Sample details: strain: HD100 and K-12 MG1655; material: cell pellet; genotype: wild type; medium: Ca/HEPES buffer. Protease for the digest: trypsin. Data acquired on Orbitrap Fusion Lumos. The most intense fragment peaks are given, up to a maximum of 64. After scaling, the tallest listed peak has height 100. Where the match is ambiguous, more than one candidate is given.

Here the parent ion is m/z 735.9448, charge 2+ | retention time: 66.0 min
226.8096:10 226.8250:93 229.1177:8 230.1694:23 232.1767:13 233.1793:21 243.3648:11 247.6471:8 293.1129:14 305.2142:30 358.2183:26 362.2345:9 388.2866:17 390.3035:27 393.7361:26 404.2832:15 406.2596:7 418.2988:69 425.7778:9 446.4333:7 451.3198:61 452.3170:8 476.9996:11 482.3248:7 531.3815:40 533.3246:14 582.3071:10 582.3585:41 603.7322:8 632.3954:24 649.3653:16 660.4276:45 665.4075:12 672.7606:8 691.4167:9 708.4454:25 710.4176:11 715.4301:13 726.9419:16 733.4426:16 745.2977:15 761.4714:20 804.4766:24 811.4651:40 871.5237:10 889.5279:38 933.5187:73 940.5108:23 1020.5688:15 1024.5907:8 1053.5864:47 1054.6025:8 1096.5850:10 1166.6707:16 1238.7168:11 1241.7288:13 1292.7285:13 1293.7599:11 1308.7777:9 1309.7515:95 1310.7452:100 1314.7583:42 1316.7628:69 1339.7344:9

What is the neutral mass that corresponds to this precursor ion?
Result 1469.875 Da; calc: (m/z − 1.00728) × 2.

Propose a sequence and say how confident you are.
(tmtpro)-LLETQMK(tmtpro) (99%)

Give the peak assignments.
305.2142 = tag ion, 390.3035 = a1, 418.2988 = b1, 451.3198 = y1, 531.3815 = b2, 582.3585 = y2, 660.4276 = b3, 710.4176 = y3, 726.9419 = precursor-H2O^2+, 761.4714 = b4, 811.4651 = y4, 871.5237 = b5-H2O, 889.5279 = b5, 940.5108 = y5, 1020.5688 = b6, 1053.5864 = y6

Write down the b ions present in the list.
b1, b2, b3, b4, b5 and b6.

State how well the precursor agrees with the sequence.
theoretical_mz=735.9459; error=-1.5 ppm.